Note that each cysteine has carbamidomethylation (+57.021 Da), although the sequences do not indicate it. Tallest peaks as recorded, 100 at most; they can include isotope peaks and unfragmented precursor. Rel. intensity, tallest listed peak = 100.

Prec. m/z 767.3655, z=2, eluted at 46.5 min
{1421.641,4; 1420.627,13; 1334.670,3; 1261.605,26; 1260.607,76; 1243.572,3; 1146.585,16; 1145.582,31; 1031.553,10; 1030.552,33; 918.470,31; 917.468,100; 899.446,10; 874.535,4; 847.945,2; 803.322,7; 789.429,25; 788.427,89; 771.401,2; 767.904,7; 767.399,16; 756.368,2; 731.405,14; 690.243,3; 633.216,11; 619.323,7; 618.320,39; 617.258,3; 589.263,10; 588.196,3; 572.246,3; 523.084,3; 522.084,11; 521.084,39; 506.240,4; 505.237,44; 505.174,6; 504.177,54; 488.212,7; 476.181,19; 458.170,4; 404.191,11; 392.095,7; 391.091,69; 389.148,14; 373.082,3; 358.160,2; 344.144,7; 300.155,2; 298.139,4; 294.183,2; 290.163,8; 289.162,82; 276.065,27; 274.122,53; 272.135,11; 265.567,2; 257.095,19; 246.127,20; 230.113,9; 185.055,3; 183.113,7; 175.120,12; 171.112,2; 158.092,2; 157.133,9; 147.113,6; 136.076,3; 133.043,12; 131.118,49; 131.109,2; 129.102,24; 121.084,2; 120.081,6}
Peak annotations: 175.120 y1, 289.162 y2, 404.191 y3, 505.237 y4, 618.320 y5, 731.405 y6, 788.427 y7, 917.468 y8, 1030.552 y9, 1145.582 y10, 1260.607 y11, 1420.627 y12, 274.122 b2, 389.148 b3, 504.177 b4, 617.258 b5, 803.322 b7, 158.092 y1-NH3, 272.135 y2-NH3, 488.212 y4-NH3, 771.401 y7-NH3, 1243.572 y11-NH3, 246.127 a2, 476.181 a4, 589.263 a5, 171.112 internal GL, 276.065 internal CD, 300.155 internal IEG, 344.144 internal DDI, 358.160 internal DIE, 391.091 internal CDD, 133.043 Imm-C(cam), 290.163 y2 isotope, 392.095 internal CDD isotope, 506.240 y4 isotope, 619.323 y5 isotope, 789.429 y7 isotope, 918.470 y8 isotope, 1031.553 y9 isotope, 1146.585 y10 isotope, 1261.605 y11 isotope, 1421.641 y12 isotope
Rank 1: ICDDIEGLITDNR
ID confidence: 99%
Other possibilities: none close
Molecular formula: C62H104N18O25S
Monoisotopic mass: 1532.7141 Da
Precursor mass error: +1.5 ppm
Intensity explained: 78%
Cleavages seen: 12 of 12
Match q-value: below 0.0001
Protein's organism: Caulobacter vibrioides
Measured neutral mass: 1532.716 Da
Order taken from the database: none

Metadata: The sample was obtained from Caulobacter vibrioides. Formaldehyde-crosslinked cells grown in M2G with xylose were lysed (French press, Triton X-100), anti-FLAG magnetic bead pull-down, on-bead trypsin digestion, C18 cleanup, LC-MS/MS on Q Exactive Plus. Proteins were proteolysed with trypsin. Run on Q Exactive Plus, fragmented with HCD.